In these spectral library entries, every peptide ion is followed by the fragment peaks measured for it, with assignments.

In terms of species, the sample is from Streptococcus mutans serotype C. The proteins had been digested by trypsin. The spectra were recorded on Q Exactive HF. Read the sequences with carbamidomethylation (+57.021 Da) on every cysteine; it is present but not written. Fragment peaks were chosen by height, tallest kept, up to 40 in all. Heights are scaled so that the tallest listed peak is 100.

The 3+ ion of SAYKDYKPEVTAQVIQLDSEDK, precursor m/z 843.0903
<pre>
947.468,100 y8
834.384,55 y7
1046.536,53 y9
706.325,48 y6
478.214,42 y4
227.102,40 PE internal
593.241,36 y5
1245.634,29 y11
817.359,29 y7-NH3
1346.687,27 y12
728.325,27 b6
292.165,26 YK internal
1174.598,25 y10
1157.567,23 y10-NH3
565.262,23 b5
262.139,23 y2
326.171,22 PEV internal
856.422,20 b7
685.850,14
1671.858,14 y15
577.297,13
1181.575,13 b10
741.370,13 b13^2+
816.366,12 y7-H2O
242.150,11 IQ internal
407.193,10 YKD internal
400.217,9 VTAQ internal
200.103,9 AQ internal
199.108,9 PE-CO internal
790.893,9 b14^2+
244.130,9 y2-H2O
1023.502,9
1156.566,8
301.150,8 TAQ internal
626.321,8
1445.725,8
700.331,8 a6
1082.515,8 b9
498.255,8 PEVTA internal
698.347,8
</pre>
How sure: confident, 99%